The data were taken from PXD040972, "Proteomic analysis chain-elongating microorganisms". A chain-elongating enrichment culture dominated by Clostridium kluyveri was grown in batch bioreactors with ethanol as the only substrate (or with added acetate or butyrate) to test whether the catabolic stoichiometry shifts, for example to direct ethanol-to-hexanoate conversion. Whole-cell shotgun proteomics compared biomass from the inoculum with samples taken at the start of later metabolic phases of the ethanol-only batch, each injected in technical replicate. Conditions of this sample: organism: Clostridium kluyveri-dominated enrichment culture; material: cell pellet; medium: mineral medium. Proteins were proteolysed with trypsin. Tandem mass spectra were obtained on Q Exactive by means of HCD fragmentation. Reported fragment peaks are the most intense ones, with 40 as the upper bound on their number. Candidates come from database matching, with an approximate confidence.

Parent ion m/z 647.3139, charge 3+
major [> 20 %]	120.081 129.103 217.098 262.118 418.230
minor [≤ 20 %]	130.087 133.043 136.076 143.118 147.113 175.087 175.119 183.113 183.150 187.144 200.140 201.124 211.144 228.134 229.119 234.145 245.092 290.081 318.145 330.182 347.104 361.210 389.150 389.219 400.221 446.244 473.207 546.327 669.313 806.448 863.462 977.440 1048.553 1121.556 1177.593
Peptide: FNIDIC[Carbamidomethyl]EGQGPYKPSSK (prob. 0.99)
Mods: carbamidomethylation on C6 | Theoretical neutral mass: 1938.9146 Da | Mass error: +2.7 ppm | Bond coverage: 10 of 16 | Neutral mass: 1938.920 Da
Peak identities:
immonium F 120.081
y1-H2O 129.103
y1-NH3 130.087
immonium C(cam) 133.043
immonium Y 136.076
y1 147.113
internal NI-CO 200.140
internal ID-CO 201.124
internal NI 228.134
internal ID 229.119
y2 234.145
b2-NH3 245.092
b2 262.118
internal C[Carbamidomethyl]E 290.081
internal GPY 318.145
internal C[Carbamidomethyl]EG 347.104
internal DIC[Carbamidomethyl] 389.150
internal PYK 389.219
y4-H2O 400.221
y4 418.230
internal GPYK 446.244
b4-NH3 473.207
y5 546.327
y12++ 669.313
y7 806.448
y8 863.462
y10 1048.553
y11 1177.593